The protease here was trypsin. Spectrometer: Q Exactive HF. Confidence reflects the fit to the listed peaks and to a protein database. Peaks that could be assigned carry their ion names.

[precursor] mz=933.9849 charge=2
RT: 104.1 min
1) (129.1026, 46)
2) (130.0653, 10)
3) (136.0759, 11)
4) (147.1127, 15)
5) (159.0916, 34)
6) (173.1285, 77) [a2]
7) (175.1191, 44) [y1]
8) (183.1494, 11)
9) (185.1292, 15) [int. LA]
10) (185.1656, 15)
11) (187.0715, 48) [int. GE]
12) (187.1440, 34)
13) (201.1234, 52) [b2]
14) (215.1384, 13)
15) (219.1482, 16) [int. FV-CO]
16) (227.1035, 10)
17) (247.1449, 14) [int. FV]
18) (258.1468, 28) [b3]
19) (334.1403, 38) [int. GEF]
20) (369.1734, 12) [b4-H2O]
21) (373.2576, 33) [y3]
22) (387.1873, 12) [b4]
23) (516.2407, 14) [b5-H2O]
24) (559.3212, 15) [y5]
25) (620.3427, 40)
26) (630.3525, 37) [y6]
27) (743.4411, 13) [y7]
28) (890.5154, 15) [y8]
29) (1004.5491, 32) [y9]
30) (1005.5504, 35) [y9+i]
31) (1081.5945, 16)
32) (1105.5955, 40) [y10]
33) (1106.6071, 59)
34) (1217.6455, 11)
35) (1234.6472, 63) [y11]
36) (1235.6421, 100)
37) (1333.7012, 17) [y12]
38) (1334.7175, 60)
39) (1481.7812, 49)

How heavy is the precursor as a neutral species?
With 1.00728 as the proton mass, (m/z − 1.00728) × 2 = 1865.955 Da.

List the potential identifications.
SLGEFVETNFLAADVVR
Estimated probability: 0.99

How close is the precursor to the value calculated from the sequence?
From the calculated m/z, 933.9834, an error of +1.6 ppm follows.

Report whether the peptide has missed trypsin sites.
Zero missed sites.

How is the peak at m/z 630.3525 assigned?
The annotation at m/z 630.3525 is y6, which stands for the last 6 residues (AADVVR), charge 1+.